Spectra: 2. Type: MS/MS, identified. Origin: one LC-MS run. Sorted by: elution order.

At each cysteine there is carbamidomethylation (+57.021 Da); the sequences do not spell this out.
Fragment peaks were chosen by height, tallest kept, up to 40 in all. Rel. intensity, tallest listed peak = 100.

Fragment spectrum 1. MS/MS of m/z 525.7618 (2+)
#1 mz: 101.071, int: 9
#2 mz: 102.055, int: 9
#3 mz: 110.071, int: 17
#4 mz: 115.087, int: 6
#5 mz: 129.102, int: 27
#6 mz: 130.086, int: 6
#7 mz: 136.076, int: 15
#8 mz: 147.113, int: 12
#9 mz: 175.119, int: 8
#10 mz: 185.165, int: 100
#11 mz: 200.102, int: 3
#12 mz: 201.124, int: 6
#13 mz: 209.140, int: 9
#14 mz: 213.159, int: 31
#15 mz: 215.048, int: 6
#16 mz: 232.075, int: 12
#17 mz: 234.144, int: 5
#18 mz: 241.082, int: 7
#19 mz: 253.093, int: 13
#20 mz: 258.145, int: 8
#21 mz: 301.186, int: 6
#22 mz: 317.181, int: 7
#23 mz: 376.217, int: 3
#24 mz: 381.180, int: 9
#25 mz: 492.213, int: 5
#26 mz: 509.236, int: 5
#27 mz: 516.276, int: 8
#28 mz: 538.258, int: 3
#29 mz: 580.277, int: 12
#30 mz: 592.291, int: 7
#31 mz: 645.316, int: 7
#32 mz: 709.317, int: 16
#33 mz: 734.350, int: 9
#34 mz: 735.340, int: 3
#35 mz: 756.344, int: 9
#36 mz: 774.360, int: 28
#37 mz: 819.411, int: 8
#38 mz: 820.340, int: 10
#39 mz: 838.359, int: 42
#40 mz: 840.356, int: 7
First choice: LVEEAQM(ox)SK [99%]
Elemental formula: C43H75N11O17S
Precursor mass error: +2.6 ppm
Protein's organism: Homo sapiens
Peak assignments: 101.07 is imm Q, 102.06 is imm E, 129.10 is y1-H2O, 130.09 is y1-NH3, 147.11 is y1, 185.17 is a2, 200.10 is int(AQ), 213.16 is b2, 234.14 is y2, 317.18 is y3-CH4SO, 381.18 is y3, 492.21 is y4-NH3, 509.24 is y4, 516.28 is y5-CH4SO, 580.28 is y5, 645.32 is y6-CH4SO, 709.32 is y6, 774.36 is y7-CH4SO, 838.36 is y7

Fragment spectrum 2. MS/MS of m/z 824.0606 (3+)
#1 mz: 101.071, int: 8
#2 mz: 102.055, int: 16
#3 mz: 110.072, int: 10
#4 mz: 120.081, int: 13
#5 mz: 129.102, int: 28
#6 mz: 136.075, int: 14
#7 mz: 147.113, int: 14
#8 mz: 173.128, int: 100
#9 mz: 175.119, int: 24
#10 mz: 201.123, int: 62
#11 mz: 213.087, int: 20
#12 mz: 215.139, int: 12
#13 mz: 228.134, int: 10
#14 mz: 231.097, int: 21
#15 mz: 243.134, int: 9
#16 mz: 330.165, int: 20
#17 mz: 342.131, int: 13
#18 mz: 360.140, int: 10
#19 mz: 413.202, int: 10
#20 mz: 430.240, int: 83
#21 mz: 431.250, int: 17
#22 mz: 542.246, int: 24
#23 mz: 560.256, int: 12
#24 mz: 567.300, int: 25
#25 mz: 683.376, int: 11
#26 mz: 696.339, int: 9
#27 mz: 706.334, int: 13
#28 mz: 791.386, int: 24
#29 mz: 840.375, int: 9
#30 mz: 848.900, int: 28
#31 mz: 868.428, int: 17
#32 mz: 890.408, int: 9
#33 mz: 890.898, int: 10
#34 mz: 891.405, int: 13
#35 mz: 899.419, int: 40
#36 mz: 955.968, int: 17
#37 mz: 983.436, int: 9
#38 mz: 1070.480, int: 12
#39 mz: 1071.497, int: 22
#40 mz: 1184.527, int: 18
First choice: SLETEITN(deam)GINLNSDTAEHPGTR [99%]
Elemental formula: C101H164N30O42
Precursor mass error: -0.8 ppm
Protein's organism: Homo sapiens
Peak assignments: 102.06 is imm E, 110.07 is imm H, 173.13 is a2, 175.12 is y1, 201.12 is b2, 213.09 is int(ET-H2O), 215.14 is int(IT), 228.13 is int(IN), 231.10 is int(ET), 243.13 is int(LE), 330.17 is b3, 342.13 is int(ETE-H2O), 360.14 is int(ETE), 413.20 is b4-H2O, 430.24 is y4, 542.25 is b5-H2O, 560.26 is b5, 567.30 is y5, 696.34 is y6, 706.33 is y13^2, 791.39 is y15^2, 840.38 is y16-NH3^2, 848.90 is y16^2, 868.43 is y8, 890.41 is y17-H2O^2, 890.90 is y17-NH3^2, 891.41 is y17-NH3^2+i, 899.42 is y17^2, 955.97 is y18^2, 1070.48 is y10, 1184.53 is y11

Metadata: Material from Homo sapiens was analysed. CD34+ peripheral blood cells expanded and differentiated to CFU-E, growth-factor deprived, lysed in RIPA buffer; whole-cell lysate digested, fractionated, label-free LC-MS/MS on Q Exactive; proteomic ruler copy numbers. Recorded for this sample: strain: primary erythroid progenitor (CFU-E) cells; material: whole cell lysate; clinical group: healthy donor; treatment: unstimulated, growth factor deprived; method: label-free LC-MS/MS, Q Exactive. Protein cleavage by trypsin. The data were collected using HCD fragmentation.